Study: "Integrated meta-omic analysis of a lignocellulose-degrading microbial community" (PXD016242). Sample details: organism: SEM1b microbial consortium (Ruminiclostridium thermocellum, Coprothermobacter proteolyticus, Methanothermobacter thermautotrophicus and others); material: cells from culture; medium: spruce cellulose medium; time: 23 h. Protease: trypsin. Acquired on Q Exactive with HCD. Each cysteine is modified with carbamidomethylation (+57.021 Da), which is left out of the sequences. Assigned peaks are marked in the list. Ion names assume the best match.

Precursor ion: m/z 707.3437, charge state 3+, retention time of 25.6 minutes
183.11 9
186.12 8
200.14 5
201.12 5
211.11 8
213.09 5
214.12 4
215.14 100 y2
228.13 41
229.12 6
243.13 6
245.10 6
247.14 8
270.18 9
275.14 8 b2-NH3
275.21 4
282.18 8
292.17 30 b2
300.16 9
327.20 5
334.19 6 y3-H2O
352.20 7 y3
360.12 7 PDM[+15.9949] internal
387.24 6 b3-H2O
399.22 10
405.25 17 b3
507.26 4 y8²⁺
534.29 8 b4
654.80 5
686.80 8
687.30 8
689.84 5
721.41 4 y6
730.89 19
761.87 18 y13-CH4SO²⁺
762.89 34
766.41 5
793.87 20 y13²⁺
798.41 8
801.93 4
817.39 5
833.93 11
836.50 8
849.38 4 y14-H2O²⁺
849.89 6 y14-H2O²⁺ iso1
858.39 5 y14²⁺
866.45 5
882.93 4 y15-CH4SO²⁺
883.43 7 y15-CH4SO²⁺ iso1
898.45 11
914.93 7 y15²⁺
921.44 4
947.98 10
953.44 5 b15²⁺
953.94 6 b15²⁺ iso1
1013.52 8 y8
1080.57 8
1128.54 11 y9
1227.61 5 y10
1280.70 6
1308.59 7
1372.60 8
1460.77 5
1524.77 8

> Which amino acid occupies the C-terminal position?
The residue is valine (V).

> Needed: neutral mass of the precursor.
Using (m/z − 1.00728) × 3, the mass is 2119.009 Da.

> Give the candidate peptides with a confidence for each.
YKIEPDM[+15.9949]VDYENRVHPV 0.99
Likely co-fragmented peptide: INVEAAPM[+15.9949]TVEDYRELKK (3+), giving 228.13 is b2; 275.21 is y2; 327.20 is b3; 836.50 is y6; 1080.57 is y8; 1524.77 is y12